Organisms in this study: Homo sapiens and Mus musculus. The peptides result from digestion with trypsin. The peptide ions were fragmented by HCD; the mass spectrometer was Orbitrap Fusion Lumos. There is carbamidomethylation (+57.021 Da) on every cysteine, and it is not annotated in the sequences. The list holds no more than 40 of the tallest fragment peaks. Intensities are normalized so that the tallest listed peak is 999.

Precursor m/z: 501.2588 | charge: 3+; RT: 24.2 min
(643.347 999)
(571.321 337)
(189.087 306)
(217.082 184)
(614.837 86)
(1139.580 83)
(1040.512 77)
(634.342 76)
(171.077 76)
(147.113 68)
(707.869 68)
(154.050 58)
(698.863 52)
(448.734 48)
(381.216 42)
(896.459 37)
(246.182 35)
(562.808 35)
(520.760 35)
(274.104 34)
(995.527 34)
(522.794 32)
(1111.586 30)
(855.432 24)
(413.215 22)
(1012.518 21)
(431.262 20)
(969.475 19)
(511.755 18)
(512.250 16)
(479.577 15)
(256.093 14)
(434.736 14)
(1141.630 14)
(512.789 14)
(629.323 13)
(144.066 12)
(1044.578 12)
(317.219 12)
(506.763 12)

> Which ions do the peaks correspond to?
147.113 (y1) | 246.182 (y2) | 317.219 (y3) | 431.262 (y4) | 1044.578 (y9) | 522.794 (y9++) | 1141.630 (y10) | 571.321 (y10++) | 614.837 (y11++) | 643.347 (y12++) | 707.869 (y13++) | 217.082 (b2) | 274.104 (b3) | 562.808 (y10-NH3++) | 634.342 (y12-H2O++) | 698.863 (y13-H2O++) | 256.093 (b3-H2O) | 189.087 (a2)

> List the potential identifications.
- SEGSPSQRLENAVK (secure)

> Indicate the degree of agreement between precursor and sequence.
The deviation from the calculated m/z of 501.2584 is +0.9 ppm.